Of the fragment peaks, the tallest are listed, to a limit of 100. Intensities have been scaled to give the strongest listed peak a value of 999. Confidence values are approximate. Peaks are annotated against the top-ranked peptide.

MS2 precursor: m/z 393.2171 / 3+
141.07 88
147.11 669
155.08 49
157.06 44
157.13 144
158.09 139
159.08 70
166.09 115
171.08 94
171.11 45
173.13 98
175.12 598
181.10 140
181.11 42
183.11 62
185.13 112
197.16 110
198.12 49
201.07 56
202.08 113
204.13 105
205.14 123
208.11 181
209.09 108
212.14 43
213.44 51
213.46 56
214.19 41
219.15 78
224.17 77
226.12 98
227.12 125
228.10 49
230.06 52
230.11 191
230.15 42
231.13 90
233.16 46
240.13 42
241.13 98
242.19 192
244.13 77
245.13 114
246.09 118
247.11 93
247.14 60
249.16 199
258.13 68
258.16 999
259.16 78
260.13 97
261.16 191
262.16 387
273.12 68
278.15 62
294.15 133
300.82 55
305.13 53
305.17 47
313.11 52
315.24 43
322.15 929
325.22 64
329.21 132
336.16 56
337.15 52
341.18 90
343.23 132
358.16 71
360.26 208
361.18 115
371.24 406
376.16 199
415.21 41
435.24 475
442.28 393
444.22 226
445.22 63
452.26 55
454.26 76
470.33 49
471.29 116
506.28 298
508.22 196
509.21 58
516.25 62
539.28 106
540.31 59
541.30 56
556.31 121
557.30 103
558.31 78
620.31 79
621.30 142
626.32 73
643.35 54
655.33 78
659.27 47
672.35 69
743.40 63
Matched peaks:
158.09 → y1-NH3
175.12 → y1
224.17 → b2-H2O
242.19 → b2
245.13 → y4-NH3^2+
258.16 → y2-CH4SO
305.13 → y2-NH3
315.24 → a3
322.15 → y2
325.22 → b3-H2O
343.23 → b3
371.24 → y3-CH4SO
435.24 → y3
442.28 → y4-CH4SO
454.26 → b4-NH3
471.29 → b4
506.28 → y4
540.31 → b5-H2O
541.30 → b5-NH3
558.31 → b5
620.31 → y5
643.35 → y6-CH4SO
655.33 → b6-NH3
672.35 → b6
743.40 → b7
Rank 1: KITQSNAIM[Oxidation]R
Assignment confidence: confident
Alternatives: none close
Modifications: oxidation on M9; Molecular formula: C48H88N16O16S; Precursor error: +0.8 ppm; Intensity explained: 42%; Cleavages seen: 8 of 9

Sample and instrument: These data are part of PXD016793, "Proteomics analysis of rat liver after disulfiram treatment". Sample source (organism): Rattus norvegicus. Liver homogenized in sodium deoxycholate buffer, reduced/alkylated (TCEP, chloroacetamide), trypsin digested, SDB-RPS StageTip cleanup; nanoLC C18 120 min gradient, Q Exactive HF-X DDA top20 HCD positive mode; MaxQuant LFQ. Conditions of this sample: strain: Sprague-Dawley; material: liver; treatment: none (standard diet alone); dose: 0 mg/kg body weight; medium: standard diet; time: 12 weeks. Proteolysis was carried out with trypsin. Ions fragmented via HCD.